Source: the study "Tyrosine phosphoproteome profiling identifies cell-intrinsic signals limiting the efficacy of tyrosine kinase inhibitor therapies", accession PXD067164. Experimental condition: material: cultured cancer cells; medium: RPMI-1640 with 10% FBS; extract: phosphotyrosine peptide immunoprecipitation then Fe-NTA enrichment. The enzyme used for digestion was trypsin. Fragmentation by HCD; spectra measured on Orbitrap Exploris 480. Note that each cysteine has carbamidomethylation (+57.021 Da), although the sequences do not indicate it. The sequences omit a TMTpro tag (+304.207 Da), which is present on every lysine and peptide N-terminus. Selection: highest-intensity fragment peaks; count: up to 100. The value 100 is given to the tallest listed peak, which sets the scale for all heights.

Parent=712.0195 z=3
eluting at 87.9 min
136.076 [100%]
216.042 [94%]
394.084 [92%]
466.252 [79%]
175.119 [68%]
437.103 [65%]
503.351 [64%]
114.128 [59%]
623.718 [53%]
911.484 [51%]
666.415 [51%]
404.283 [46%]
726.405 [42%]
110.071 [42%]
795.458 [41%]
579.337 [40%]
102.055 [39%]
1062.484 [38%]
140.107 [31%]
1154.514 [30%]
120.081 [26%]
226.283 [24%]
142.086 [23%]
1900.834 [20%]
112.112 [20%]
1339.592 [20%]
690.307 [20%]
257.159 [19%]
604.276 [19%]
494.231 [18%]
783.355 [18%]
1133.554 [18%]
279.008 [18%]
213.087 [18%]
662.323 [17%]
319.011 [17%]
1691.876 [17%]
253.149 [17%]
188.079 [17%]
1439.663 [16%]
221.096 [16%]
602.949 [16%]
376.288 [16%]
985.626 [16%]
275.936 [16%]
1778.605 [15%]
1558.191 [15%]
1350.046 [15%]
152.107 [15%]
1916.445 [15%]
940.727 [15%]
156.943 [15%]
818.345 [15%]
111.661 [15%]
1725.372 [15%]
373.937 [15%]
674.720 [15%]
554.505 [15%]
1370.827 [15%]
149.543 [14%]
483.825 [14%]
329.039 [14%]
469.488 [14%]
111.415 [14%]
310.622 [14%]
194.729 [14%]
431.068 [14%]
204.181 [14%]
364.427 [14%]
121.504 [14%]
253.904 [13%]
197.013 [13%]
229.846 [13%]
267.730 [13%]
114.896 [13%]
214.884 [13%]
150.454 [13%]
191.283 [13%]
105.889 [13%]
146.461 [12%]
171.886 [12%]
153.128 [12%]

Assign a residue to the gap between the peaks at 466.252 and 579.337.
The difference is 113.085, which corresponds to leucine or isoleucine (L/I), residue mass 113.084.

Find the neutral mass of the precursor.
Applying (m/z − 1.00728) × 3 yields 2133.037 Da.

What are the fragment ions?
immonium E (102.06), immonium H (110.07), immonium F (120.08), immonium Y (136.08), y1 (175.12), immonium Y(ph) (216.04), a1 (376.29), b1 (404.28), y4 (466.25), b2 (503.35), y5 (579.34), b3 (666.42), y6 (726.41), b4 (795.46), y8 (911.48), y9 (1154.51), y11 (1339.59)

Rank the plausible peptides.
- VVYENAY[+79.9663]GQFIGPHR	secure

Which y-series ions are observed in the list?
y1, y4, y5, y6, y8, y9 and y11.

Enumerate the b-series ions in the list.
b1, b2, b3 and b4.

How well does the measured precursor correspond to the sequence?
The calculated m/z is 712.0196, so the error is -0.1 ppm.